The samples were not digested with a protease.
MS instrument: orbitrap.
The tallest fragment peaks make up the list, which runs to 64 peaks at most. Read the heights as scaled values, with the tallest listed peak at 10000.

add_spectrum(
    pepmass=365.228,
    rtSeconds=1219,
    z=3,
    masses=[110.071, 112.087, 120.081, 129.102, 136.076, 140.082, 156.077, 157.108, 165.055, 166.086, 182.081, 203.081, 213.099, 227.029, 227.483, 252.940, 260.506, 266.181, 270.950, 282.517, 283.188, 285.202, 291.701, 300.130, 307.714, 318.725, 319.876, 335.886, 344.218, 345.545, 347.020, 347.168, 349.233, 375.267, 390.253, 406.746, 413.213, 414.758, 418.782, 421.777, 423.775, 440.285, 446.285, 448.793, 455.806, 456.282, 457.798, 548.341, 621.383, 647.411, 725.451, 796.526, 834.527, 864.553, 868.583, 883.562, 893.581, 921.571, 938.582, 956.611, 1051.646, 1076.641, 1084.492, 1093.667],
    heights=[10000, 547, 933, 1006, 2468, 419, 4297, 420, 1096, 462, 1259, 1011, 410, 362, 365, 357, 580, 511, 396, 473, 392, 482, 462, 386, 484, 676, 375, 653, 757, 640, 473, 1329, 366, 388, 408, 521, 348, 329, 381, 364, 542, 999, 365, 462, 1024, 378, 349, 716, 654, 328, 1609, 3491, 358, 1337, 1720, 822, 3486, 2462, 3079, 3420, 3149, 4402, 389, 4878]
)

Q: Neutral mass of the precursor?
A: The m/z less the proton mass (1.00728), all multiplied by 3, is 1092.662 Da.

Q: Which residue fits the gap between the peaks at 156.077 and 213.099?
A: The gap is 57.022, which matches glycine (G), residue mass 57.021.

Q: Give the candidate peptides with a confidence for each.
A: {"RRLRVLSGH": 0.99}

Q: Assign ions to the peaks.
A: immonium H = 110.071, immonium R-NH3 = 112.087, y1 = 156.077, b2²⁺ = 157.108, y2 = 213.099, b4-NH3²⁺ = 283.188, b4²⁺ = 291.701, y3 = 300.130, y4 = 413.213, b7-NH3 = 864.553, b8-NH3 = 921.571, precursor = 1093.667

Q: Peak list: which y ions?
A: y1, y2, y3 and y4.

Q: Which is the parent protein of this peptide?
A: Alkyldihydroxyacetonephosphate synthase, peroxisomal (AGPS, O00116), residues 36 to 44.

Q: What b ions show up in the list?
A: b2 and b4.

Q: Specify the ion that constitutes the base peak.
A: m/z 110.071: immonium H, the immonium ion of histidine.